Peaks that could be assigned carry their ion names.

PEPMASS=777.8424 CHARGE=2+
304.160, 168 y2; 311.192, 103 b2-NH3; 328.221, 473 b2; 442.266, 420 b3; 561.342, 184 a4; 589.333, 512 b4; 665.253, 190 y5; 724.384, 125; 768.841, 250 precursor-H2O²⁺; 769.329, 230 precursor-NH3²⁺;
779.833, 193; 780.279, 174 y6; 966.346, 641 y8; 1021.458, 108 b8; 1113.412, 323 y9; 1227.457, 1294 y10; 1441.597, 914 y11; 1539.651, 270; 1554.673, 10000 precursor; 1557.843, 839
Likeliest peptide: IK[hydroxyisobutyryl]NFGEDMDDER (confidence 0.90)
PTMs: hydroxyisobutyrylation on K2
Theoretical neutral mass: 1553.6668 Da
Error: +2.2 ppm
Matched intensity: 92%
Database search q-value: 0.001
From protein: Polyadenylate-binding protein 1 (Pabpc1, P29341)
Residues: 195-206
Protein's organism: Mus musculus
Measured neutral mass: 1553.670 Da
Specificity: one end was not made by the enzyme

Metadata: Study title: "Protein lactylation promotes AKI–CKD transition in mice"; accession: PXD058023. The sample originates from Mus musculus. Conditions of this sample: material: kidney. Protease for the digest: trypsin. The spectra were recorded on timsTOF Pro. Charge deconvolution was applied to those fragments whose charge was readable.